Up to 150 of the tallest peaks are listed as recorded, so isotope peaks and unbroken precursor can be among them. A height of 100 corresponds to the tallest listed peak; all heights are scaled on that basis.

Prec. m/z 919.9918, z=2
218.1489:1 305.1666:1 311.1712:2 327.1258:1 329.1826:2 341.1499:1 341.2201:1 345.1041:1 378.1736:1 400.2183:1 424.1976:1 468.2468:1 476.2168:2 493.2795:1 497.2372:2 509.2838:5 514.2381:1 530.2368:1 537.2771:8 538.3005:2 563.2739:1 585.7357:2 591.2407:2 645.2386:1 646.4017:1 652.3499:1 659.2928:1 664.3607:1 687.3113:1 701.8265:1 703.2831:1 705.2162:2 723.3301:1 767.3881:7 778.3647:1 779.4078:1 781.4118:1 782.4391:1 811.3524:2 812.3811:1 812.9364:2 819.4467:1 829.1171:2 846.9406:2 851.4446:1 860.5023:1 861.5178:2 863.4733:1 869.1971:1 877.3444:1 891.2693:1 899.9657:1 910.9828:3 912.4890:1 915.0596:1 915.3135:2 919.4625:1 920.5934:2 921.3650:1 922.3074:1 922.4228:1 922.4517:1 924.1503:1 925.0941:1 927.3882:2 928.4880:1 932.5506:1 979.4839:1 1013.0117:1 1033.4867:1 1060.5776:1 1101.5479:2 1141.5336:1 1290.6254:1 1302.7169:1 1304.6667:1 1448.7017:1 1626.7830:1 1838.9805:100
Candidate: LTNAHPIIAEAQSQFAK (good)
Modified residues: none | Formula: C82H131N23O25 | Theoretical neutral mass: 1837.9686 Da | Bonds covered: 9 of 16 | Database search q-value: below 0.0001 | Source protein: Glycosyltransferase family 99 protein WbsX (CCNA_00669, A0A0H3C4C1) | Measured neutral mass: 1837.969 Da | Stretches of unproven order: L1-T2, P6-I8, A9-E10, A11-S13, Q14-F15
Fragment matches: 218.1489 (y2), 493.2795 (y4), 779.4078 (y7), 979.4839 (y9), 1302.7169 (y12), 812.9364 (y15++), 329.1826 (b3), 400.2183 (b4), 537.2771 (b5), 860.5023 (b8), 1060.5776 (b10), 846.9406 (b16++), 563.2739 (y5-NH3), 311.1712 (b3-H2O), 509.2838 (a5), 910.9828 (precursor-H2O++), 1838.9805 (precursor)

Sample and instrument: Material from Caulobacter vibrioides NA1000 was analysed. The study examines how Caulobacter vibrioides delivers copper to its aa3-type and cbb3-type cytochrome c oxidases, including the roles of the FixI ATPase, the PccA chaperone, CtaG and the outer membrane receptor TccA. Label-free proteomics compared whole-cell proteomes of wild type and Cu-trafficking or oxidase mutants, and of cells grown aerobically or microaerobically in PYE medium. Sample details: strain: NA1000; material: whole cells. Digestion was done with trypsin. Tandem mass spectra were obtained on timsTOF Pro.